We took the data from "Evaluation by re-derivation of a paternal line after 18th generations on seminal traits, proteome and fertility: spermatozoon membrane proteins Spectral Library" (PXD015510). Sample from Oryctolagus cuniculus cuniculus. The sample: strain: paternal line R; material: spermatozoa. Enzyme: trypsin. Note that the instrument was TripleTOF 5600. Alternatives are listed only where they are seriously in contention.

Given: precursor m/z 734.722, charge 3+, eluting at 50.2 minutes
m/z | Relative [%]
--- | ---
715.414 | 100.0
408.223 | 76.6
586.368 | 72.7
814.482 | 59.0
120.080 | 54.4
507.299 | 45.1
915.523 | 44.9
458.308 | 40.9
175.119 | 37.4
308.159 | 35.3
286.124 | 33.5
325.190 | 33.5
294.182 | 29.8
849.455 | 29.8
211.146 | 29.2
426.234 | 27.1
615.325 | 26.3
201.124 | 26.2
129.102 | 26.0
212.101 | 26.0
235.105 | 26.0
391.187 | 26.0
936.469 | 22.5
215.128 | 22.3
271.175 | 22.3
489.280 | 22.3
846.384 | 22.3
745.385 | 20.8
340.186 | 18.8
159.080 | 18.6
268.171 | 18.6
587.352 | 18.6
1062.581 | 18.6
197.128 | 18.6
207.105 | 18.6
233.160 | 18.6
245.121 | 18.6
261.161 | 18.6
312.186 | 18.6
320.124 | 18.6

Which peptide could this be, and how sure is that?
NPLTVPLTGC(cam)SFTVEGAGLLR
ID confidence: confident, 99%
Lower-ranked matches: none found

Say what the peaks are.
175.119 y_1, 458.308 y_4, 586.368 y_6, 715.414 y_7, 814.482 y_8, 915.523 y_9, 1062.581 y_10, 212.101 b_2, 325.190 b_3, 426.234 b_4, 271.175 y_2-NH3, 308.159 b_3-NH3, 408.223 b_4-H2O, 507.299 b_5-H2O, 197.128 int VP, 201.124 int TV, 211.146 int PL, 120.080 imm(F)

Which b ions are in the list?
b2, b3 and b4.

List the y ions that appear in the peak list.
y1, y4, y6, y7, y8, y9 and y10.

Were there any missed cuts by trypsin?
No site was missed.

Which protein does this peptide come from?
Protein-glutamine gamma-glutamyltransferase 2 (TGM2, A0A5F9DRZ3), residues 763 to 783.